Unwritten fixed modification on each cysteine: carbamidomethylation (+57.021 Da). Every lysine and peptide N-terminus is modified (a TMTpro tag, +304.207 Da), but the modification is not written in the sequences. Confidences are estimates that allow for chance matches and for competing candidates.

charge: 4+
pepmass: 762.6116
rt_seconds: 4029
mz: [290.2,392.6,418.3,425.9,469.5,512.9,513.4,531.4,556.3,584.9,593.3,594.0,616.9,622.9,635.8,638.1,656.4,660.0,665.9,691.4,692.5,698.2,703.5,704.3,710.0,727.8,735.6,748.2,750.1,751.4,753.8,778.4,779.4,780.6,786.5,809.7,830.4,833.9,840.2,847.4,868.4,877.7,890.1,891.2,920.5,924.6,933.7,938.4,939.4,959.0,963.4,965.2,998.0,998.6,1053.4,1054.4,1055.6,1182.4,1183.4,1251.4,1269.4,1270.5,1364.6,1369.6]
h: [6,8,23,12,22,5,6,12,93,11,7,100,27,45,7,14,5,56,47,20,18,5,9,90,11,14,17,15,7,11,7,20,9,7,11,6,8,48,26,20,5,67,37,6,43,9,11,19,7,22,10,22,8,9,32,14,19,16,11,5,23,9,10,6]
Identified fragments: 290.2 y2; 418.3 y3; 513.4 y4-H2O; 531.4 y4; 594.0 b10(3+); 622.9 b11(3+); 638.1 b6(2+); 665.9 b12(3+); 691.4 y5; 703.5 b7(2+); 704.3 b13(3+); 778.4 y6; 779.4 y6+i; 786.5 b15(3+); 833.9 y18(3+) or b9(2+); 877.7 b17(3+); 890.1 b10(2+); 920.5 b18(3+); 924.6 b11-H2O(2+); 933.7 b11(2+); 938.4 y7; 939.4 y7+i; 965.2 y16(2+); 998.0 b12(2+); 1053.4 y8; 1054.4 y8+i; 1055.6 b13(2+); 1182.4 y9; 1183.4 y9+i; 1251.4 y10-H2O; 1269.4 y10; 1270.5 y10+i
Call: EDHKGVMMELSEDCSCIQDR
Match probability: 99%
Elemental formula: C111[13C]14H205N31[15N]4O44S4 | Theoretical neutral mass: 3046.4114 Da | Mass error: +1.9 ppm | Explained intensity: 62% | Backbone bonds with an ion: 12 of 19 | Species: Mus musculus | Order not shown by the fragments: E1-K4, G5-V6, M8-L10, D19-R20

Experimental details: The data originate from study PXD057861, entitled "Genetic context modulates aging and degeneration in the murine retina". Source species: Mus musculus. Proteolysis was carried out with trypsin. MS/MS on Orbitrap Eclipse, fragmentation by CID. The fragment scans are low resolution (about ±0.5 m/z).